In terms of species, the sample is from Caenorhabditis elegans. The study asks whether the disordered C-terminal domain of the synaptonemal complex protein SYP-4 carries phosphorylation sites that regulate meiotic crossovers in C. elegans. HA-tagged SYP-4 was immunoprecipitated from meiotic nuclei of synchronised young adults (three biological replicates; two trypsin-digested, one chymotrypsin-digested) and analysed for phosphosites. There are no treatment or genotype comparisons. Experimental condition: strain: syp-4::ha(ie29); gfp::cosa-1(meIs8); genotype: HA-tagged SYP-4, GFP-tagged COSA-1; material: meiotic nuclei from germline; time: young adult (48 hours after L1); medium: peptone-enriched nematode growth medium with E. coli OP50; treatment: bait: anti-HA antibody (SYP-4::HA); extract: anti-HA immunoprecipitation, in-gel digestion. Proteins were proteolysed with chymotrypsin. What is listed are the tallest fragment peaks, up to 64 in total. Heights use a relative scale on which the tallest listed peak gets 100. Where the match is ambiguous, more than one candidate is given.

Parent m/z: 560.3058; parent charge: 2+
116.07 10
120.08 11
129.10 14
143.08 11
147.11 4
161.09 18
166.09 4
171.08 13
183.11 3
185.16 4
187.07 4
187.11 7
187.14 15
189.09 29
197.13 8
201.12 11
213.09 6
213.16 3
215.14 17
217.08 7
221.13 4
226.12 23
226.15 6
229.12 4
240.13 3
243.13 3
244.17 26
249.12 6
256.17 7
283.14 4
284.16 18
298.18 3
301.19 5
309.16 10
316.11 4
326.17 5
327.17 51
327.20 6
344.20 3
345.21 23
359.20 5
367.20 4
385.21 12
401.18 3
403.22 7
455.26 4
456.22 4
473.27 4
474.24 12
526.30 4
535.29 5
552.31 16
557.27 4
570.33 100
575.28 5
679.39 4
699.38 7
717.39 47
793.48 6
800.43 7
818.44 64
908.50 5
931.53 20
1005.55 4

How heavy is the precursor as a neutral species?
The m/z less the proton mass (1.00728), all multiplied by 2, is 1118.597 Da.

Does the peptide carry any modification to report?
The answer is no.

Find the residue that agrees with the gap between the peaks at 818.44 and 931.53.
Gap: 113.09 | Match: leucine or isoleucine (L/I) | Residue mass: 113.08

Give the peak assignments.
147.11 (y1 +K), 244.17 (y2 +P), 345.21 (y3 +T), 473.27 (y4 +Q), 570.33 (y5 +P), 717.39 (y6 +F), 359.20 (y6 2+), 818.44 (y7 +T), 931.53 (y8 +I), 189.09 (b2 +ST), 403.22 (b4 +IT), 129.10 (y1-H2O), 226.15 (y2-H2O), 327.20 (y3-H2O), 455.26 (y4-H2O), 552.31 (y5-H2O), 699.38 (y6-H2O), 800.43 (y7-H2O), 171.08 (b2-H2O), 284.16 (b3-H2O), 385.21 (b4-H2O), 161.09 (a2), 187.14 (internal-TI-CO), 197.13 (internal-TI-H2O), 215.14 (internal-TI), 221.13 (internal-TF-CO), 226.12 (internal-PQ), 249.12 (internal-TF), 309.16 (internal-PQT-H2O), 327.17 (internal-PQT), 474.24 (internal-TFPQ), 120.08 (immonium F)

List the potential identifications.
STITFPQTPK, almost certain